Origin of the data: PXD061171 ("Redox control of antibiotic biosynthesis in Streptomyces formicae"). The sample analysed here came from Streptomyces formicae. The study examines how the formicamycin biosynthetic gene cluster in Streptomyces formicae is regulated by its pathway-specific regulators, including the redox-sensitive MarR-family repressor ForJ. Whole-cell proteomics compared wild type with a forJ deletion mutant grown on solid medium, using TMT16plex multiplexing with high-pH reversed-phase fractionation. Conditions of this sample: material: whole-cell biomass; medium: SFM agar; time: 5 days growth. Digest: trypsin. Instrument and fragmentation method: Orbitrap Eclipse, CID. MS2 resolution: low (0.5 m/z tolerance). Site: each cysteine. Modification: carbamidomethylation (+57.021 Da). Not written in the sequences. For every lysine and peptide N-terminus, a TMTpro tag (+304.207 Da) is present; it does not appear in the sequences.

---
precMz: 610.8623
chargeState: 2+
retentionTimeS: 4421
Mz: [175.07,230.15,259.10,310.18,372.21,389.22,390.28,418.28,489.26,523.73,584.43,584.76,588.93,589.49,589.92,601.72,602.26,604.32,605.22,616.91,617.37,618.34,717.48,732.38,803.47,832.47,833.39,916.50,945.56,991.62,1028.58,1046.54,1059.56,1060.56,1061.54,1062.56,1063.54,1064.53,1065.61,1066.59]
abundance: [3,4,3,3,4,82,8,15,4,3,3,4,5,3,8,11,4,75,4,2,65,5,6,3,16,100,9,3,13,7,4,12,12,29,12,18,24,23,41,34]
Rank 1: LADLDLTR, 0.99
Matched intensity: 63%; Cleavages seen: 7 of 7; Protein's organism: Streptomyces formicae; Neutral mass: 1219.710 Da; Order taken from the database: none
Peak annotations: 832.47 b5+; 389.22 y3+; 604.32 b3+; 617.37 y5+; 803.47 y7+; 418.28 b1+; 945.56 b6+; 1046.54 b7+; 601.72 precursor-H2O++; 833.39 b5+ iso1; 717.48 b4+; 618.34 y5+ iso1; 489.26 b2+; 605.22 b3+ iso1; 372.21 y3-NH3+; 1028.58 b7-H2O+; 732.38 y6+; 259.10 y2-NH3+; 175.07 y1+